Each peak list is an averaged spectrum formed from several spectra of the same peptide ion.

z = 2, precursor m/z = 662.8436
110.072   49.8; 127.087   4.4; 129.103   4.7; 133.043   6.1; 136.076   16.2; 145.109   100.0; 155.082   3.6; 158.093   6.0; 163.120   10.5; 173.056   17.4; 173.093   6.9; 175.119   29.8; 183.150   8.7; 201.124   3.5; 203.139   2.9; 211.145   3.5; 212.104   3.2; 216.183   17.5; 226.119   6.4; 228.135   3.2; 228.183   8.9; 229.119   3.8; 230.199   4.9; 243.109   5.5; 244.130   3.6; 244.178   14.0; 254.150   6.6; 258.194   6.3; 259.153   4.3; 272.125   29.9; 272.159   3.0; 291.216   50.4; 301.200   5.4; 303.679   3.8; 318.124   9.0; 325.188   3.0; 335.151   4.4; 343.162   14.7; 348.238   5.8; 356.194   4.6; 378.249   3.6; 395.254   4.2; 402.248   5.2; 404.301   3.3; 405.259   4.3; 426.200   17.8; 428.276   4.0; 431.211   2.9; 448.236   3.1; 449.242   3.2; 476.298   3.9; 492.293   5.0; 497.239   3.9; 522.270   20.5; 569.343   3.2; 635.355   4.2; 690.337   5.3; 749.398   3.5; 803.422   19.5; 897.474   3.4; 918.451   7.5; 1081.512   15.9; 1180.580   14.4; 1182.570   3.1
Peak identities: y1 +R 175.119, y2 +C[+57.0215] 335.151, y3 +L 448.236, y5 +NQ 690.337, y6 +L 803.422, y7 +D 918.451, y8 +Y 1081.512, b1 +[+144.1021]-V 244.178, b3 +YD 522.270, b4 +L 635.355, b5 +N 749.398, y1-NH3 158.093, y2-NH3 318.124, y3-NH3 431.211, a1 216.183, internal DLN 343.162, internal LNQ 356.194, immonium C(cam) 133.043, immonium Y 136.076, cleaved tag 145.109
Candidate: [+144.1021]-VYDLNQLC[+57.0215]R
Match confidence: almost certain
Close rivals: none found
Mods: an iTRAQ 4-plex tag on the N-terminus and carbamidomethylation on C8
Calculated monoisotopic mass: 1323.6727 Da
Intensity explained: 46%

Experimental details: Organism of origin: Plasmodium falciparum. Frag. method: HCD.